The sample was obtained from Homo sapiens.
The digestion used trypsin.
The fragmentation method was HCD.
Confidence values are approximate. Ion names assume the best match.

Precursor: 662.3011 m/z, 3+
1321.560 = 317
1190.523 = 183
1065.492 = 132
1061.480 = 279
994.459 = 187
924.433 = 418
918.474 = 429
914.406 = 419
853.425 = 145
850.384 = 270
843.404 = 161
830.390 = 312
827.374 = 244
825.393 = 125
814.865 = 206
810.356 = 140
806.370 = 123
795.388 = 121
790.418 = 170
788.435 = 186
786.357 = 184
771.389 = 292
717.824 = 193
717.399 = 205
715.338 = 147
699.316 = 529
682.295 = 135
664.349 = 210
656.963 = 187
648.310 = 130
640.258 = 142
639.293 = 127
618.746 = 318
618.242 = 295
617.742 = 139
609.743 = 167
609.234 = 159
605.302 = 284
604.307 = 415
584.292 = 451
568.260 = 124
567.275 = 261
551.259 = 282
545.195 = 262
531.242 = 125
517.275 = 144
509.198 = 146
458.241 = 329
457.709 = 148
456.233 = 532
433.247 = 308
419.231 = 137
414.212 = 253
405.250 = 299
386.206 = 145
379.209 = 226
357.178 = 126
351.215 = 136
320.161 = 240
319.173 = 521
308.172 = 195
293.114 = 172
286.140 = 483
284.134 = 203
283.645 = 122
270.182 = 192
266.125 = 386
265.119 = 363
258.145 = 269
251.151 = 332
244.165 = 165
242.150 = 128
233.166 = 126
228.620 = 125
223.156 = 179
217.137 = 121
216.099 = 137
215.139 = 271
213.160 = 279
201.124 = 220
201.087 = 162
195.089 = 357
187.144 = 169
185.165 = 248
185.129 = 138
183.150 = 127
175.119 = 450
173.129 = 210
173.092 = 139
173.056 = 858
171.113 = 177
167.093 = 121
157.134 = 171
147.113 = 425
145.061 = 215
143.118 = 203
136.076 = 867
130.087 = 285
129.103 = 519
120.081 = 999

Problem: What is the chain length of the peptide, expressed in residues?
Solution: The peptide is 17 residues long.

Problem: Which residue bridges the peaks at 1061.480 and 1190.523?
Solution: The observed gap, 129.043, agrees with the residue mass of glutamate (E), 129.043.

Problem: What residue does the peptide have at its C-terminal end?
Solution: R, arginine.

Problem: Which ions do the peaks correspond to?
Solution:
  120.08 F immonium
  145.06 a1
  173.06 b1
  175.12 y1
  228.62 y4++
  242.15 internal-IAG
  258.15 a2
  266.13 internal-AGH
  283.65 y5-H2O++
  284.13 y5-NH3++
  286.14 b2
  308.17 internal-GHI
  319.17 y3
  357.18 b3
  379.21 internal-IAGH
  456.23 y4
  457.71 y8++
  531.24 y9++
  551.26 b5
  584.29 y5
  664.35 b6
  682.30 y6-NH3
  699.32 y6
  717.82 y12++
  786.36 y13++
  795.39 b7
  810.36 y7-NH3
  814.87 y14++
  827.37 y7
  850.38 y15++
  914.41 y8
  924.43 b8
  1061.48 y9
  1190.52 y10
  1321.56 y11

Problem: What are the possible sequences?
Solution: [Carbamyl]-EIAGHIMEFSQDQHGSR (0.99)

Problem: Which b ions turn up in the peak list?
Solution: b1, b2, b3, b5, b6, b7 and b8.

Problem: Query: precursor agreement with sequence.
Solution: theoretical_mz=662.3025; error=-2.1 ppm.

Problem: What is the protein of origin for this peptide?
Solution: Pumilio homolog 1 (PUM1, Q14671), residues 848 to 864.

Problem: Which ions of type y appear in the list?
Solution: y1, y3, y4, y5, y6, y7, y8, y9, y10, y11, y12, y13, y14 and y15.